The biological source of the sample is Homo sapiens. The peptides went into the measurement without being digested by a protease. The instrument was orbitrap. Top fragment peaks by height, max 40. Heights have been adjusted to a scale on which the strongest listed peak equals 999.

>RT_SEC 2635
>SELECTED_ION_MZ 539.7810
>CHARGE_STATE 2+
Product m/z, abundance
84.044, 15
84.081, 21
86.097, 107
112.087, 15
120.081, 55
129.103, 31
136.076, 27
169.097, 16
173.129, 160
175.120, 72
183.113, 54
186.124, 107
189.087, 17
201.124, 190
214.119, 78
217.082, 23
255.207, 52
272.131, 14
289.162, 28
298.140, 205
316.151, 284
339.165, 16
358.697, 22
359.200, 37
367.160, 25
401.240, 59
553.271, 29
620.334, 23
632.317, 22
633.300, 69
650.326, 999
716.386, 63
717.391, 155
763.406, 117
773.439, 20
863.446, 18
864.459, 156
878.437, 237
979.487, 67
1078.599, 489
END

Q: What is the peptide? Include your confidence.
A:
* VTDIPTYNR: 99%

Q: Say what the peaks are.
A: y5 650.33, b3 316.15, y7 878.44, b3-H2O 298.14, b2 201.12, a2 173.13, y6 763.41, immonium L/I 86.10, y1 175.12, y5-NH3 633.30, y8 979.49, b2-H2O 183.11, y4 553.27, y2 289.16, immonium Y 136.08, int TD 217.08, y5-H2O 632.32, int TD-CO 189.09, immonium R-NH3 112.09